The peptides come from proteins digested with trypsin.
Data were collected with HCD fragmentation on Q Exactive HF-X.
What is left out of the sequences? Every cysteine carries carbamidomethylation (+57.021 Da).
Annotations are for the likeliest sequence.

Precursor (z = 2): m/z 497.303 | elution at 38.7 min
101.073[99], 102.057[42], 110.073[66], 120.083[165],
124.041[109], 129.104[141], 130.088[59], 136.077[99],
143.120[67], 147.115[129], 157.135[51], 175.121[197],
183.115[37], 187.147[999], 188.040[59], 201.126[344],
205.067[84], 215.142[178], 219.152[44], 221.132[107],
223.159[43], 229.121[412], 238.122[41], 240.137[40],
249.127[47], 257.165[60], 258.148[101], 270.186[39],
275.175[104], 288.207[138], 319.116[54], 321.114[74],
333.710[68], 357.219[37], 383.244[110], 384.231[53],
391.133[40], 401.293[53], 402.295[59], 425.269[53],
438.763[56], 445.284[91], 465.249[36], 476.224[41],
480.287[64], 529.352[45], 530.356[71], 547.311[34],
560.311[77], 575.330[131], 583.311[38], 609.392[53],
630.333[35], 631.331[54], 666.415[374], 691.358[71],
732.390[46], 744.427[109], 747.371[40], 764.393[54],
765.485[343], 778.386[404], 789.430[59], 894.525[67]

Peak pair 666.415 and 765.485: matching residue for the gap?
Gap of 99.070 observed, consistent with residue mass 99.068 for valine (V).

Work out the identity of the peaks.
y1 +R: 175.121
y2 +I: 288.207
y3 +H: 425.269
y5 +IA: 609.392
y6 +G: 666.415
y6++: 333.710
y7 +V: 765.485
y7++: 383.244
y8 +E: 894.525
b2 +VE: 229.121
y8-H2O++: 438.763
b5-H2O: 480.287
a2: 201.126
internal VGI: 270.186
imm E: 102.057
imm H: 110.073

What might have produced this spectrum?
VEVGIAHIR (99%)